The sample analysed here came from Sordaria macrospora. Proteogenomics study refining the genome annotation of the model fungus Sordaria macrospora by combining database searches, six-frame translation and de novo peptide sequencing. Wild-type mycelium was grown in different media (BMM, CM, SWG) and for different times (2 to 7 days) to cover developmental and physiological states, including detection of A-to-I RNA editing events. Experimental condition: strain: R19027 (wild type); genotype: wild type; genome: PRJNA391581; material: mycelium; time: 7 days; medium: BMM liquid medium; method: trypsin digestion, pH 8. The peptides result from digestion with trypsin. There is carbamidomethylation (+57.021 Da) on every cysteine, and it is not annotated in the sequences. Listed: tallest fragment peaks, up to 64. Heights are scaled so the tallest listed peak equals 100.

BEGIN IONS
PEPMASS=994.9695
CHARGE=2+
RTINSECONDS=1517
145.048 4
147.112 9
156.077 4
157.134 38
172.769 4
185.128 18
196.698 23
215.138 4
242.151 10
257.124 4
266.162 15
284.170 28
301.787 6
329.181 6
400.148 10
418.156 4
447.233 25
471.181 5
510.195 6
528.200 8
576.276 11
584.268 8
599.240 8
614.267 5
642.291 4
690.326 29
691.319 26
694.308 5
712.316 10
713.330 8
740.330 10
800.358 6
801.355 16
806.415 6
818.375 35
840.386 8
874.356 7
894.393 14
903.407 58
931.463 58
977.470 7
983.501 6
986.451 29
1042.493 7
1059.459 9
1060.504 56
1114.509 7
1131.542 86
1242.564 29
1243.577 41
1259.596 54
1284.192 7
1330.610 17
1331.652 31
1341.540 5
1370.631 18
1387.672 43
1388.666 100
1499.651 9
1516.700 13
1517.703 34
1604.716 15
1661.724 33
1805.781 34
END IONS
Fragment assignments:
ion	m/z
y1+	147.112
a2+	157.134
b2+	185.128
b3+	242.151
internal GAQ	257.124
y2-H2O+	266.162
y2+	284.170
b4+	329.181
y3+	447.233
y4+	576.276
b7-H2O+	584.268
y5+	690.326
b9-H2O+	712.316
y6-H2O+	800.358
y6-NH3+	801.355
y6+	818.375
b10-H2O+	840.386
y17-NH3++	894.393
y7+	931.463
precursor-NH3++	986.451
y8-H2O+	1042.493
y8+	1060.504
y9-NH3+	1114.509
y9+	1131.542
y10-NH3+	1242.564
y10-NH3+ iso1	1243.577
y10+	1259.596
y12-NH3+	1370.631
y12+	1387.672
y13+	1516.700
Peptide: AIGSGSEGAQAELQNEYHK, very strong, 99%
Molecular formula: C83H129N25O32
Backbone bonds with an ion: 15 of 18
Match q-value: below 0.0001
From protein: Proteasome subunit alpha type (SMACR_01694, A0A8S9A458)
Residues: 170-188
Protein's organism: Sordaria macrospora
Observed mass: 1987.924 Da
Order taken from the database: A1-I2, G5-S6, G8-A9